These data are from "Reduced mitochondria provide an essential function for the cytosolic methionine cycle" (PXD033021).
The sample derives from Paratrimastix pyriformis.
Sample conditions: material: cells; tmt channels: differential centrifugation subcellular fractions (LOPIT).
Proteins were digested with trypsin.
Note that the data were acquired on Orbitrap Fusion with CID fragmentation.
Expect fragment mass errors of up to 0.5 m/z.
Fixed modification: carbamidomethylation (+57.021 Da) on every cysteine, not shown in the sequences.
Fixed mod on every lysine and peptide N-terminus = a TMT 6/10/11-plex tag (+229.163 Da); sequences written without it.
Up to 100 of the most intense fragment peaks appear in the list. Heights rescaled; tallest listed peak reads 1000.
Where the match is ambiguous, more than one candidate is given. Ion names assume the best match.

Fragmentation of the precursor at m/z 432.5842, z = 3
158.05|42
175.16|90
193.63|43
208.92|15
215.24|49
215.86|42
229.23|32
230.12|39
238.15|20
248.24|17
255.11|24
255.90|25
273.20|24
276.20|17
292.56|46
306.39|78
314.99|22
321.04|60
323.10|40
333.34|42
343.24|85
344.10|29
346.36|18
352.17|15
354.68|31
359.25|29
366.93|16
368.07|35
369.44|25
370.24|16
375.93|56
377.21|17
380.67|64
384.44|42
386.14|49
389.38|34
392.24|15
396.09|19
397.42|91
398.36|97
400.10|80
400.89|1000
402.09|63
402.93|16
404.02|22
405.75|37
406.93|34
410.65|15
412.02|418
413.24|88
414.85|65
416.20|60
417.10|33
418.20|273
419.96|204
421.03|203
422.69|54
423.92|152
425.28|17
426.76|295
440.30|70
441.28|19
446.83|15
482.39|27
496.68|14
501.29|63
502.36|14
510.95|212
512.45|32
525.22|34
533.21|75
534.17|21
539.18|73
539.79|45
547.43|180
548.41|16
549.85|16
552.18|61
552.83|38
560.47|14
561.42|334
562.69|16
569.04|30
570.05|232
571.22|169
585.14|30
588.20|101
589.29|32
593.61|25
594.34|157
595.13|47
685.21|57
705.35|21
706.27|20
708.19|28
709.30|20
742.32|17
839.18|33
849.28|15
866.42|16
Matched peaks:
mz,ion
175.16,y1
343.24,y7 2+
386.14,b1
398.36,b6 2+
426.76,prec-H2O 3+
501.29,y5
502.36,y5 13C
510.95,b9 2+
561.42,b10 2+
588.20,y6
589.29,y6 13C
594.34,b4-NH3
Proposed sequence: RAPGPSAPGTR
ID confidence: very strong
Calculated mass: 1294.7309 Da | Precursor mass error: -0.1 ppm | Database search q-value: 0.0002 | Protein match: Flagellar associated protein (PAPYR_9295, A0ABQ8U8S0) | Order not shown by the fragments: A2-G4, A7-G9